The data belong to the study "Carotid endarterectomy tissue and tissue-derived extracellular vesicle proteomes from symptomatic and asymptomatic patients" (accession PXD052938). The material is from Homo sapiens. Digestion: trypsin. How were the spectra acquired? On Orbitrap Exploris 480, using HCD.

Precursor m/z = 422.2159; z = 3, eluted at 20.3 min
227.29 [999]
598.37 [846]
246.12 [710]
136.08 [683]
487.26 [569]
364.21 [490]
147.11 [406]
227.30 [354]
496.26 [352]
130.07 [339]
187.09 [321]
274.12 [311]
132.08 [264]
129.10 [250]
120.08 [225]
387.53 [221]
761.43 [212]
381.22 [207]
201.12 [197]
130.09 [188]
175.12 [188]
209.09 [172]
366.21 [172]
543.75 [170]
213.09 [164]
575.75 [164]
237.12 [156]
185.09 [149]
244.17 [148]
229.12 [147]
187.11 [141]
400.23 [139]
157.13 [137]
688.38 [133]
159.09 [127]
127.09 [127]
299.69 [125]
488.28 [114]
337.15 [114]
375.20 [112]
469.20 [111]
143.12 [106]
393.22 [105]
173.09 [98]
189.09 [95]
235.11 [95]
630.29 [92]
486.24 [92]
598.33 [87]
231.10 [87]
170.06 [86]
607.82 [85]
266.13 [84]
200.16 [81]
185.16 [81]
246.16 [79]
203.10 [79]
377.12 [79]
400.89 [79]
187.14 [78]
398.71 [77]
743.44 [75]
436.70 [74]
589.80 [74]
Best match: SWETYPRPTK
Certainty: tentative, 60%
Peak identities:
598.37  y5
246.12  a2
136.08  Y immonium
487.26  y8-H2O 2+
147.11  y1
496.26  y8 2+
274.12  b2
129.10  y1-H2O
761.43  y6
381.22  y6 2+
130.09  y1-NH3
159.09  W immonium
299.69  y5 2+